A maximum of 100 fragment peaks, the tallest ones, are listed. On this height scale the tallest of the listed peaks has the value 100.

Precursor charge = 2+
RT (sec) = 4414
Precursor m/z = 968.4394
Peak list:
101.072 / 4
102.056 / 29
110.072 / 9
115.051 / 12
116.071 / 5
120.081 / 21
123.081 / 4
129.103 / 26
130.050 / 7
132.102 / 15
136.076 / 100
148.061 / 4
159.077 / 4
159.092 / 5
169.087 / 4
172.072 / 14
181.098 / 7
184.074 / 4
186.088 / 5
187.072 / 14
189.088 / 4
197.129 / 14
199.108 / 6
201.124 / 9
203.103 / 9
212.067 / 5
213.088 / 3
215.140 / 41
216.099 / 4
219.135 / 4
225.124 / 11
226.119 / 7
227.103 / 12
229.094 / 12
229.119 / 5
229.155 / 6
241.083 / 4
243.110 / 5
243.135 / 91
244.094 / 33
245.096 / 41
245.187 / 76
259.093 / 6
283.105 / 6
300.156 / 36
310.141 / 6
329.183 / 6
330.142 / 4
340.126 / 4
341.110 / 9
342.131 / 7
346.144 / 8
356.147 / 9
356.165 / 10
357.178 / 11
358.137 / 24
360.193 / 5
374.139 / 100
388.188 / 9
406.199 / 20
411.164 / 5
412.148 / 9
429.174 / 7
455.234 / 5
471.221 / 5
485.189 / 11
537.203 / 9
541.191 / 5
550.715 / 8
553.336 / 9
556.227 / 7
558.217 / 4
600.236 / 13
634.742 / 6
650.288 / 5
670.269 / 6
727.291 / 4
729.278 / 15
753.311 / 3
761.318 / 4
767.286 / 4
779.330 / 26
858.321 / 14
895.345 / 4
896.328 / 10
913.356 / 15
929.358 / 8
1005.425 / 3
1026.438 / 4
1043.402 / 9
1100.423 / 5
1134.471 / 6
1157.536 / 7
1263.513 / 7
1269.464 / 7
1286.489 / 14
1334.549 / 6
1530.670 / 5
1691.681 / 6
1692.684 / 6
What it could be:
1. ELYPM(ox)EPEEEANGGEIL (confidence 99%)
Modifications: oxidation on M5; Molecular formula: C83H126N18O33S; Theoretical neutral mass: 1934.8455 Da; Error: +9.7 ppm; Bond coverage: 10 of 16; Protein: Proenkephalin-A (Penk, P22005); Position in protein: 116-132; Measured neutral mass: 1934.864 Da
Fragment annotation:
y1 132.102
y2 245.187
y11 1157.536
y14 1530.670
b2 243.135
b3 406.199
b5 650.288
b6 779.330
b8 1005.425
b9 1134.471
b10 1263.513
b11 1334.549
b15 1691.681
b2-H2O 225.124
b3-H2O 388.188
b6-H2O 761.318
a1 102.056
a2 215.140
internal NGG 229.094
internal ANG 243.110
internal GGE 244.094
internal GEI 300.156
internal EPE 356.147
internal GGEI 357.178
internal NGGE 358.137
internal PM(ox)E 374.139
internal EPEE 485.189
internal YPM(ox)E 537.203
internal PEEEA 556.227
internal PM(ox)EPE 600.236
internal PEEEAN 670.269
internal PM(ox)EPEE 729.278
immonium Y 136.076
b15 iso1 1692.684

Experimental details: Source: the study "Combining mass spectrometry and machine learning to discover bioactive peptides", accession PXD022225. The specimen is from Mus musculus. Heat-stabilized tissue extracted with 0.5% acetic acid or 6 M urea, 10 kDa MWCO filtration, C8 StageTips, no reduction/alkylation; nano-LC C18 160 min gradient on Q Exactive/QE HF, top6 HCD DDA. Sample conditions: material: brain; strain: C57BL/KS; genotype: Lepr db/+; health: lean control; time: age 15 weeks. The spectra come from peptides that were not subjected to protease digestion. Fragmentation method: HCD.